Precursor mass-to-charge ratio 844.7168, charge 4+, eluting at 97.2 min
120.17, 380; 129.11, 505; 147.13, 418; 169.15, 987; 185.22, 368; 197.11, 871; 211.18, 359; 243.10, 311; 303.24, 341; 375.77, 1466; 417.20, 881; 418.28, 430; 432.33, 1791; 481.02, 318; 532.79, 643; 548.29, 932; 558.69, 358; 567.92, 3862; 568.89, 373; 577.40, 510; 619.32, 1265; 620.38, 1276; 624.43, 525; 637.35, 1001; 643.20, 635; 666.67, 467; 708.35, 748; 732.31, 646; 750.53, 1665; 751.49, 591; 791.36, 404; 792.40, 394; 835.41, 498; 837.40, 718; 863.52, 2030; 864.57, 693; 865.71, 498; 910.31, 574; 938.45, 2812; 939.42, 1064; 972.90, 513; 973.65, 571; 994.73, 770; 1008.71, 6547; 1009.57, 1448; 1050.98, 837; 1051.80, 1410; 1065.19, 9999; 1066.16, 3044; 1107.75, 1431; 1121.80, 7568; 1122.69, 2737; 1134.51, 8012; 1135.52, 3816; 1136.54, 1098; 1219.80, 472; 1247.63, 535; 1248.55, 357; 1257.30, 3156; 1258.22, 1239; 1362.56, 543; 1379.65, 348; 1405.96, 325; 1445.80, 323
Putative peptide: GRPIVNLLPLEQDERITAILPVTEFEEGVK (0.99)
PTMs: none
Formula: C152H251N39O47
Error: -2.0 ppm
Bonds covered: 13 of 29
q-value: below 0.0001
Order not shown by the fragments: G1-N6, L10-D13, E14-A18, P21-V22, F25-E27, G28-V29
Ion assignments: immonium F (120.17); y_1-H2O (129.11); y_1 (147.13); b_2-NH3 (197.11); y_3 (303.24); b_7++ (375.77); y_4 or b_8++ (432.33); b_9++ (481.02); y_10++ (567.92); b_6-H2O (619.32); b_6-NH3 (620.38); y_11++ (624.43); b_6 (637.35); y_6 (708.35); b_7 (750.53); b_7 iso1 (751.49); y_7 (837.40); b_8 (863.52); b_8 iso1 (864.57); y_8 (938.45); y_8 iso1 (939.42); b_18++ (1008.71); b_19++ (1065.19); b_20++ (1121.80); y_10 (1134.51); y_10 iso1 (1135.52); b_22++ (1219.80); y_11 (1247.63); y_11 iso1 (1248.55); y_22++ (1257.30); b_13 (1445.80)

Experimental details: The protein sample was treated with trypsin for digestion. Instrument used: Orbitrap Fusion. Fragmentation used: HCD. Fragment masses are of low resolution, good to about 0.5 m/z.